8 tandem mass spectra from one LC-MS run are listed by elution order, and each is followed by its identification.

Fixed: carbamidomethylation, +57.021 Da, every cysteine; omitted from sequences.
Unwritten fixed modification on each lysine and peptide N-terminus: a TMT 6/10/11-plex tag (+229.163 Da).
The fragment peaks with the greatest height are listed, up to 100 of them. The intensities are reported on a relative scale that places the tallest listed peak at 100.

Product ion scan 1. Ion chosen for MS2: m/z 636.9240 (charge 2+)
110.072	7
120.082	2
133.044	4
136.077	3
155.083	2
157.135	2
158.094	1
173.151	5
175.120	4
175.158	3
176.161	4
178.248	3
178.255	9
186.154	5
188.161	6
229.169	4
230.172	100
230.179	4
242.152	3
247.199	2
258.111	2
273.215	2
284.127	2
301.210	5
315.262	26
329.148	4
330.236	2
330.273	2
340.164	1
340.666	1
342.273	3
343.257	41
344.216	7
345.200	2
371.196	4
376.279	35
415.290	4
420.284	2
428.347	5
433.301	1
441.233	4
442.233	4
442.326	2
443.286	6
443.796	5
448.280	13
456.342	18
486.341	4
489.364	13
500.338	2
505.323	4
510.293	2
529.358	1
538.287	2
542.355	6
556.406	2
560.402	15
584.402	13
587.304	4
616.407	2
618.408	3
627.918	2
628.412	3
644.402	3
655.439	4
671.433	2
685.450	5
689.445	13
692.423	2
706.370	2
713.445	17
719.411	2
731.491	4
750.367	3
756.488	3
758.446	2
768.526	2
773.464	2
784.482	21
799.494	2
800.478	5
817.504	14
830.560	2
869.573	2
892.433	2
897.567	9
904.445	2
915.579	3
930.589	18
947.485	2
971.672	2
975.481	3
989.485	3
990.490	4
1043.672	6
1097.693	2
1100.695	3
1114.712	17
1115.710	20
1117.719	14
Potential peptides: {"IIQEAIK": "firm"}
Peaks accounted for:
* 230.172 = cleaved tag
* 242.152 = int IQ
* 258.111 = int QE
* 315.262 = a(1)
* 329.148 = int QEA
* 343.257 = b(1)
* 371.196 = int IQE
* 376.279 = y(1)
* 428.347 = a(2)
* 442.233 = int IQEA
* 456.342 = b(2)
* 489.364 = y(2)
* 556.406 = a(3)
* 560.402 = y(3)
* 584.402 = b(3)
* 627.918 = precursor-H2O++
* 628.412 = precursor-NH3++
* 671.433 = y(4)-H2O
* 685.450 = a(4)
* 689.445 = y(4)
* 713.445 = b(4)
* 756.488 = a(5)
* 784.482 = b(5)
* 799.494 = y(5)-H2O
* 800.478 = y(5)-NH3
* 817.504 = y(5)
* 869.573 = a(6)
* 897.567 = b(6)
* 930.589 = y(6)

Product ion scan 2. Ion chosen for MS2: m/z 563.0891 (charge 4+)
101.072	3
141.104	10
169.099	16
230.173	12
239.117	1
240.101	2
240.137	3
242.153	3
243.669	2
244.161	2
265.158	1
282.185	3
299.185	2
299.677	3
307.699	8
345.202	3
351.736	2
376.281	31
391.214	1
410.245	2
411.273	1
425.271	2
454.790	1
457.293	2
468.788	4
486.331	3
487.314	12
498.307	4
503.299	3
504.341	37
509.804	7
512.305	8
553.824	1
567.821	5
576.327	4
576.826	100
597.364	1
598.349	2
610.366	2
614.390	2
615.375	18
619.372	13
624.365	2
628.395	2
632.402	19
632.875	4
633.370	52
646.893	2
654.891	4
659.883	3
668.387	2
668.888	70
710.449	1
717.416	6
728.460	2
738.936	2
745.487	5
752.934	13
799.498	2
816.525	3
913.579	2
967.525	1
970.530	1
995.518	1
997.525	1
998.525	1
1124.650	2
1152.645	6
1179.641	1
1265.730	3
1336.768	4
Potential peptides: {"DKFSSEIAPALQQK": "firm"}
Peaks accounted for:
* 101.072 = immonium Q
* 141.104 = int AP-CO
* 169.099 = int AP
* 230.173 = cleaved tag
* 240.137 = int APA
* 242.153 = int LQ
* 244.161 = y(2)-NH3++
* 282.185 = int IAP
* 345.202 = b(1)
* 351.736 = b(2)++
* 376.281 = y(1)
* 410.245 = int PALQ
* 425.271 = b(3)++
* 457.293 = y(6)++
* 468.788 = b(4)++
* 486.331 = y(2)-H2O
* 487.314 = y(2)-NH3
* 503.299 = b(5)-H2O++
* 504.341 = y(2)
* 512.305 = b(5)++
* 567.821 = b(6)-H2O++
* 576.826 = b(6)++
* 614.390 = y(3)-H2O
* 615.375 = y(3)-NH3
* 624.365 = b(7)-H2O++
* 632.402 = y(3)
* 633.370 = b(7)++
* 659.883 = b(8)-H2O++
* 668.888 = b(8)++
* 717.416 = b(9)++
* 728.460 = y(4)-NH3
* 745.487 = y(4)
* 752.934 = b(10)++
* 799.498 = y(5)-NH3
* 816.525 = y(5)
* 913.579 = y(6)
* 1124.650 = a(6)
* 1152.645 = b(6)
* 1265.730 = b(7)
* 1336.768 = b(8)

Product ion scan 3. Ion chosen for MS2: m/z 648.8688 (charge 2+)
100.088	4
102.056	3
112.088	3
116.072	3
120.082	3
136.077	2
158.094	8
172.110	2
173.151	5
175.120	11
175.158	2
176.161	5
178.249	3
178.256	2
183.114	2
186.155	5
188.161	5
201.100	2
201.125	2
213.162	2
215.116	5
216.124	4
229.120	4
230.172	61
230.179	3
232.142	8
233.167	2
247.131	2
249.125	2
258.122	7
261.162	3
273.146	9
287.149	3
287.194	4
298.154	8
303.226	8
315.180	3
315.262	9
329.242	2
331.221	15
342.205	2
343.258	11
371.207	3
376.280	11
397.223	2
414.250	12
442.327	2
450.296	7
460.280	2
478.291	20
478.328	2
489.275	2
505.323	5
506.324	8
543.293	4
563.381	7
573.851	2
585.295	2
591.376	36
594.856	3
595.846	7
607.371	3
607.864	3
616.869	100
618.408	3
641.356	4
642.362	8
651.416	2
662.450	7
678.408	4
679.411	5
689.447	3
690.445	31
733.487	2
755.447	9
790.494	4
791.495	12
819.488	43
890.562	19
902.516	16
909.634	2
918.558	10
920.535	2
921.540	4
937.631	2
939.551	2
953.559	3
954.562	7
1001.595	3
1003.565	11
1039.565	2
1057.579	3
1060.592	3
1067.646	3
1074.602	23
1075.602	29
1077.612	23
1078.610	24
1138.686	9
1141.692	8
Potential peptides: {"TFLVEVM[Oxidation]GR": "firm"}
Peaks accounted for:
* 102.056 = immonium E
* 112.088 = immonium R-NH3
* 120.082 = immonium F
* 158.094 = y(1)-NH3
* 175.120 = y(1)
* 215.116 = y(2)-NH3
* 230.172 = cleaved tag
* 232.142 = y(2)
* 303.226 = a(1)
* 315.180 = y(3)-CH4SO
* 331.221 = b(1)
* 342.205 = int LVE
* 414.250 = y(4)-CH4SO
* 450.296 = a(2)
* 460.280 = b(2)-H2O
* 478.291 = b(2)
* 489.275 = int FLVE
* 543.293 = y(5)-CH4SO
* 563.381 = a(3)
* 591.376 = b(3)
* 616.869 = precursor-CH4SO++
* 642.362 = y(6)-CH4SO
* 662.450 = a(4)
* 690.445 = b(4)
* 755.447 = y(7)-CH4SO
* 791.495 = a(5)
* 819.488 = b(5)
* 890.562 = a(6)
* 902.516 = y(8)-CH4SO
* 918.558 = b(6)
* 1001.595 = b(7)-CH4SO

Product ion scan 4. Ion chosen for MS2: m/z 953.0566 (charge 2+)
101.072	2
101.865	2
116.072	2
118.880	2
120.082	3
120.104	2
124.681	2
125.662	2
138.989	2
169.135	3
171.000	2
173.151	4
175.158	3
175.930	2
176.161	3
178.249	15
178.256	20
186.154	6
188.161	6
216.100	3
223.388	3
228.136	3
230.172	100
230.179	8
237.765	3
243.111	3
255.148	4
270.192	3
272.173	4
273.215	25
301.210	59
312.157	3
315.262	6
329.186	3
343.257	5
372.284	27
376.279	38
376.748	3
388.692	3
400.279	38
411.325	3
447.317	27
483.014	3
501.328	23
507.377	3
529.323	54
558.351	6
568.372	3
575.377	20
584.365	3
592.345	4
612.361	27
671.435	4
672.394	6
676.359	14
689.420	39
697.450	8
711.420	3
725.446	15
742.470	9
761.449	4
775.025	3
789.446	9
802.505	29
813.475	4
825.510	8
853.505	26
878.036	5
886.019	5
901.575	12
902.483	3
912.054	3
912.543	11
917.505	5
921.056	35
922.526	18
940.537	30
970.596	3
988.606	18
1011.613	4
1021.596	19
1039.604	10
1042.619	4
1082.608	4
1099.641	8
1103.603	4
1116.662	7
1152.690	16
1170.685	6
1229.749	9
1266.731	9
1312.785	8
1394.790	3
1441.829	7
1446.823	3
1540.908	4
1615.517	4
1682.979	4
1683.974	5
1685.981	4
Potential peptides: {"AVEM[Oxidation]LQSVINQAK": "firm"}
Peaks accounted for:
* 101.072 = immonium Q
* 216.100 = int QS
* 228.136 = int IN
* 230.172 = cleaved tag
* 243.111 = int NQ
* 273.215 = a(1)
* 301.210 = b(1)
* 329.186 = int LQS
* 372.284 = a(2)
* 376.279 = y(1)
* 400.279 = b(2)
* 447.317 = y(2)
* 501.328 = a(3)
* 529.323 = b(3)
* 558.351 = y(3)-NH3
* 575.377 = y(3)
* 612.361 = b(4)-CH4SO
* 672.394 = y(4)-NH3
* 676.359 = b(4)
* 689.420 = y(4)
* 725.446 = b(5)-CH4SO
* 761.449 = a(5)
* 789.446 = b(5)
* 802.505 = y(5)
* 853.505 = b(6)-CH4SO
* 901.575 = y(6)
* 917.505 = b(6)
* 921.056 = precursor-CH4SO++
* 940.537 = b(7)-CH4SO
* 970.596 = y(7)-H2O
* 988.606 = y(7)
* 1039.604 = b(8)-CH4SO
* 1099.641 = y(8)-NH3
* 1103.603 = b(8)
* 1116.662 = y(8)
* 1152.690 = b(9)-CH4SO
* 1229.749 = y(9)
* 1266.731 = b(10)-CH4SO
* 1312.785 = y(10)-CH4SO
* 1394.790 = b(11)-CH4SO
* 1441.829 = y(11)-CH4SO
* 1540.908 = y(12)-CH4SO

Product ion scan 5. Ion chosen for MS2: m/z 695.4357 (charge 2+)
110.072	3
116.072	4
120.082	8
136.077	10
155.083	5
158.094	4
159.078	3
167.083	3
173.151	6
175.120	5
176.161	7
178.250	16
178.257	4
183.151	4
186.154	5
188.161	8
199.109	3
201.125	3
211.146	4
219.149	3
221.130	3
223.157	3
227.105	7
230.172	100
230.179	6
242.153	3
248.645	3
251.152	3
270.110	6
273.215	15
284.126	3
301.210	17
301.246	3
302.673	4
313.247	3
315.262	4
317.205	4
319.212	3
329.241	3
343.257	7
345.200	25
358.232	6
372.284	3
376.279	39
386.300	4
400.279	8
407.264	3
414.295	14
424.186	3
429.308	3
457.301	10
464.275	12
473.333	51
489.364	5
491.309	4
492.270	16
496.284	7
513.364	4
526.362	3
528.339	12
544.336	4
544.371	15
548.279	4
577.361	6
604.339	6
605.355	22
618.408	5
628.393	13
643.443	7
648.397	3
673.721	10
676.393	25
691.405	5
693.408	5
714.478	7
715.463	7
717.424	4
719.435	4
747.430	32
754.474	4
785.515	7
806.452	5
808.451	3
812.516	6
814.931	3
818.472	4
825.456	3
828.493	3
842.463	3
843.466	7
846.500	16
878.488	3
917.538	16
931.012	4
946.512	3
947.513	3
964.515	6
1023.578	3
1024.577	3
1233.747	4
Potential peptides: {"DFLAAVAPK": "firm"}
Peaks accounted for:
* 120.082 = immonium F
* 230.172 = cleaved tag
* 242.153 = int AAV
* 317.205 = a(1)
* 345.200 = b(1)
* 376.279 = y(1)
* 464.275 = a(2)
* 473.333 = y(2)
* 492.270 = b(2)
* 526.362 = y(3)-H2O
* 544.371 = y(3)
* 577.361 = a(3)
* 605.355 = b(3)
* 643.443 = y(4)
* 648.397 = a(4)
* 676.393 = b(4)
* 714.478 = y(5)
* 719.435 = a(5)
* 747.430 = b(5)
* 785.515 = y(6)
* 828.493 = b(6)-H2O
* 846.500 = b(6)
* 917.538 = b(7)

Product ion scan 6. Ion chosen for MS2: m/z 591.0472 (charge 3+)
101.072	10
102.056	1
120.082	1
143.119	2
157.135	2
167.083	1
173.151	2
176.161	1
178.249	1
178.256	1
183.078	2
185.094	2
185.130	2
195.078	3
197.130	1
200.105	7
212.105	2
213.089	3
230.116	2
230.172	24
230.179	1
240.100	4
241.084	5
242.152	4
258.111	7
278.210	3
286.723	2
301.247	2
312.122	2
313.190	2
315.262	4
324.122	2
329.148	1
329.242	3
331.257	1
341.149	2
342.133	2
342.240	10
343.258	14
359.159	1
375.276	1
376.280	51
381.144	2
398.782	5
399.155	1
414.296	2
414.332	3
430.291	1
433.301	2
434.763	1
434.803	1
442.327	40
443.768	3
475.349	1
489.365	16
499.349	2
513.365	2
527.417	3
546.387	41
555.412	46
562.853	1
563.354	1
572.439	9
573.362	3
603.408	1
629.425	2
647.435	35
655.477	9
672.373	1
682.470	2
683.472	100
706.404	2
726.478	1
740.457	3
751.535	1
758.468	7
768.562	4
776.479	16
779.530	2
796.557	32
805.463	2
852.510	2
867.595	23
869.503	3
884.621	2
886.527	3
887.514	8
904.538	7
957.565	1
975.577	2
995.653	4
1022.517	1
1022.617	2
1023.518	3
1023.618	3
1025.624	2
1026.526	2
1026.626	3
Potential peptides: {"LVLQLAQETGIK": "firm"}
Peaks accounted for:
* 101.072 = immonium Q
* 102.056 = immonium E
* 157.135 = int LA-CO
* 185.130 = int LA
* 200.105 = int AQ
* 230.116 = int QE-CO
* 230.172 = cleaved tag
* 240.100 = int QE-H2O
* 242.152 = int LQ
* 258.111 = int QE
* 313.190 = int QLA
* 315.262 = a(1)
* 329.148 = int AQE
* 341.149 = int QET-H2O
* 343.258 = b(1)
* 359.159 = int QET
* 376.280 = y(1)
* 414.332 = a(2)
* 442.327 = b(2)
* 443.768 = y(6)-H2O++
* 489.365 = y(2)
* 527.417 = a(3)
* 546.387 = y(3)
* 555.412 = b(3)
* 629.425 = y(4)-H2O
* 647.435 = y(4)
* 655.477 = a(4)
* 683.472 = b(4)
* 758.468 = y(5)-H2O
* 768.562 = a(5)
* 776.479 = y(5)
* 779.530 = b(5)-NH3
* 796.557 = b(5)
* 867.595 = b(6)
* 886.527 = y(6)-H2O
* 887.514 = y(6)-NH3
* 904.538 = y(6)
* 957.565 = y(7)-H2O
* 975.577 = y(7)
* 995.653 = b(7)

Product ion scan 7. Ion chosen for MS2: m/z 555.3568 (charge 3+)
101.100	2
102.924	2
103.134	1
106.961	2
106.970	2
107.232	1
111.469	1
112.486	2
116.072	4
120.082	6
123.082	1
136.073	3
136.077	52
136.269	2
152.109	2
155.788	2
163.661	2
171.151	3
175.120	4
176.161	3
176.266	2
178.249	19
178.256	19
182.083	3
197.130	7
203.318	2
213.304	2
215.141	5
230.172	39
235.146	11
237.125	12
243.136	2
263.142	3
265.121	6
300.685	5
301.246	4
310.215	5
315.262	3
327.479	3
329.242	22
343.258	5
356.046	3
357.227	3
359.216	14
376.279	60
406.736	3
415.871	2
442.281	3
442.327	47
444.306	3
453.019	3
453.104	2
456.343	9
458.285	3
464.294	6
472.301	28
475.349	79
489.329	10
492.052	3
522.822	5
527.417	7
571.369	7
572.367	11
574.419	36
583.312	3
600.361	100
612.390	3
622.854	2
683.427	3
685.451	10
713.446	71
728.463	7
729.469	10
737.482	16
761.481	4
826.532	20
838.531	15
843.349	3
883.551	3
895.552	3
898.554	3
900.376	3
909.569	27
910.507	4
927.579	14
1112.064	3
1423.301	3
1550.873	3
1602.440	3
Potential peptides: {"ELQILTYVVK": "firm"}
Peaks accounted for:
* 136.077 = immonium Y
* 197.130 = int LT-H2O
* 215.141 = int LT
* 230.172 = cleaved tag
* 235.146 = int YV-CO
* 237.125 = int TY-CO
* 263.142 = int YV
* 265.121 = int TY
* 359.216 = b(1)
* 376.279 = y(1)
* 444.306 = a(2)
* 472.301 = b(2)
* 475.349 = y(2)
* 572.367 = a(3)
* 574.419 = y(3)
* 600.361 = b(3)
* 685.451 = a(4)
* 713.446 = b(4)
* 737.482 = y(4)
* 826.532 = b(5)
* 838.531 = y(5)
* 909.569 = b(6)-H2O
* 927.579 = b(6)

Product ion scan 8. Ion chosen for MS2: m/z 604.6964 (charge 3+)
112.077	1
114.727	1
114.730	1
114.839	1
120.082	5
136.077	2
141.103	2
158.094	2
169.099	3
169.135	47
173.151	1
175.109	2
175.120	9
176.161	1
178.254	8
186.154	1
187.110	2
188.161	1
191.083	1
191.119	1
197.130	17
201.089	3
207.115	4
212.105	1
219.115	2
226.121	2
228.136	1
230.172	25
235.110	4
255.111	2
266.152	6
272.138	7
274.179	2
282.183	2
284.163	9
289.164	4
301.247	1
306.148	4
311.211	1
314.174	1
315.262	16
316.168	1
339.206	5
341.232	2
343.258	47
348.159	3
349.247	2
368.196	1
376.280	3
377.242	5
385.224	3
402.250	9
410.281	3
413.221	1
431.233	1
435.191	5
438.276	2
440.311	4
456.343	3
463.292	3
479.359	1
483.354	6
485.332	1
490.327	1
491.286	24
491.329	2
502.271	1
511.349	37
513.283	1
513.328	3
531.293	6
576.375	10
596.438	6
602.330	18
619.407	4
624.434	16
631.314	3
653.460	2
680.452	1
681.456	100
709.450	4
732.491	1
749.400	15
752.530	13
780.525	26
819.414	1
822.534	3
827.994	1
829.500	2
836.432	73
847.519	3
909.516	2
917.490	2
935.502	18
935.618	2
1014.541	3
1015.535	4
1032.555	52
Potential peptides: {"LPALGVPVSFAEINR": "firm"}
Peaks accounted for:
* 120.082 = immonium F
* 141.103 = int PA-CO
* 158.094 = y(1)-NH3
* 169.099 = int PA
* 169.135 = int VP-CO
* 175.120 = y(1)
* 187.110 = int VS
* 191.119 = int FA-CO
* 197.130 = int VP
* 201.089 = int AE
* 207.115 = int SF-CO
* 219.115 = int FA
* 228.136 = int IN
* 230.172 = cleaved tag
* 235.110 = int SF
* 266.152 = y(4)++
* 272.138 = y(2)-NH3
* 282.183 = int PAL
* 284.163 = int PVS
* 289.164 = y(2)
* 306.148 = int SFA
* 314.174 = int AEI
* 315.262 = a(1)
* 339.206 = int PALG
* 343.258 = b(1)
* 348.159 = int FAE
* 385.224 = y(3)-NH3
* 402.250 = y(3)
* 431.233 = int PVSF
* 435.191 = int SFAE
* 438.276 = int PALGV
* 440.311 = b(2)
* 483.354 = a(3)
* 502.271 = int PVSFA
* 511.349 = b(3)
* 513.283 = y(4)-H2O
* 531.293 = y(4)
* 596.438 = a(4)
* 602.330 = y(5)
* 624.434 = b(4)
* 631.314 = int PVSFAE
* 653.460 = a(5)
* 681.456 = b(5)
* 749.400 = y(6)
* 752.530 = a(6)
* 780.525 = b(6)
* 819.414 = y(7)-NH3
* 836.432 = y(7)
* 917.490 = y(8)-H2O
* 935.502 = y(8)
* 1014.541 = y(9)-H2O
* 1015.535 = y(9)-NH3
* 1032.555 = y(9)

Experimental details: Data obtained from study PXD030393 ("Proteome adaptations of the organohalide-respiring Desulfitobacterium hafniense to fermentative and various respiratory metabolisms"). Sample origin: Desulfitobacterium hafniense DCB-2. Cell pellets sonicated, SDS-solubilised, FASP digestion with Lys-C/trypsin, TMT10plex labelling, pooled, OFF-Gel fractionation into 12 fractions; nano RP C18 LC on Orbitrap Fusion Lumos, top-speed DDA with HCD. Cleaved with trypsin. How were the spectra acquired? On Orbitrap Fusion Lumos, using HCD.